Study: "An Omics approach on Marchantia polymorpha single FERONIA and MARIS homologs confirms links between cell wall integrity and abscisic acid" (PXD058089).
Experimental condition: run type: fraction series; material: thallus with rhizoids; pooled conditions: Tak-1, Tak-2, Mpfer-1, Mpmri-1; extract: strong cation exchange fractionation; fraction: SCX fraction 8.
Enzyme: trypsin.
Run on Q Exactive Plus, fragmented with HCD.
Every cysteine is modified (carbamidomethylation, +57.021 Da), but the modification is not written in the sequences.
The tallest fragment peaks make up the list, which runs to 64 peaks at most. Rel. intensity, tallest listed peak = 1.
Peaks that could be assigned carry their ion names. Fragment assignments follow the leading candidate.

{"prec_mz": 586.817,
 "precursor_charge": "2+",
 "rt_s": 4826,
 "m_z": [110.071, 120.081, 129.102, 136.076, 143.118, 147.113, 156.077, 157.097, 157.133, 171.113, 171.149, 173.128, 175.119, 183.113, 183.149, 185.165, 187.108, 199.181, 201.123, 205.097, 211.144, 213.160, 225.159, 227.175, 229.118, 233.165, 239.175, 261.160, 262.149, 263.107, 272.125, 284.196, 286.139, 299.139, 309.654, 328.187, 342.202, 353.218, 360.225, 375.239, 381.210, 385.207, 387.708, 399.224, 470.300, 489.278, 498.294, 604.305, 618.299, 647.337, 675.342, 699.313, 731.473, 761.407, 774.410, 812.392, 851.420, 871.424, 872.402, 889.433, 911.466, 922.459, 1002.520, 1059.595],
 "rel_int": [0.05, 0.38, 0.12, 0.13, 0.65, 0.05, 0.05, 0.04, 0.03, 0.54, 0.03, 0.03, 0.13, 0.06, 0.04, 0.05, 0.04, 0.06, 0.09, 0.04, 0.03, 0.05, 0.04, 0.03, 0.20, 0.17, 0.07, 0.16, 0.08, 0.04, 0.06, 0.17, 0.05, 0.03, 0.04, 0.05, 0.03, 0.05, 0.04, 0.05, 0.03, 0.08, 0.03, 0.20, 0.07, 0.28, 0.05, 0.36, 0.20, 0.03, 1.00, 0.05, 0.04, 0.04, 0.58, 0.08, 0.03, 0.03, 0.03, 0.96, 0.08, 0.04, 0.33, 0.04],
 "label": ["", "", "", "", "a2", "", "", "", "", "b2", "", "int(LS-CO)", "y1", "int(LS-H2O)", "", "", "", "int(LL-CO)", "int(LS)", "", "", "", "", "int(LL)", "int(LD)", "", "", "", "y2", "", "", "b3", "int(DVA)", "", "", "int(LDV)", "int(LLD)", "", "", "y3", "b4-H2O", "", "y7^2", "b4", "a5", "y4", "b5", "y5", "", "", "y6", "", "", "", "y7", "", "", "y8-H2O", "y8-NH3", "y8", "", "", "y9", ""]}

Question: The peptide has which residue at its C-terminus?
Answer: Arginine (R).

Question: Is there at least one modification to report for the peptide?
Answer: No, there is none to report.

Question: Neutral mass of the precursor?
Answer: 1171.619 Da = 2 × (m/z − 1.00728).

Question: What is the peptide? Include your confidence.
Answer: GLLDVADNLSR
Estimated probability: 99%
Other candidates: nothing close

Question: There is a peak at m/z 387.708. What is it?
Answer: The m/z 387.708 peak is y7^2, meaning the last 7 residues (VADNLSR), charge 2+.

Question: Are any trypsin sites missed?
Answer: It has none.

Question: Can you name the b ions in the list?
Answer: b2, b3, b4 and b5.

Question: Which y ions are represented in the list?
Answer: y1, y2, y3, y4, y5, y6, y7, y8 and y9.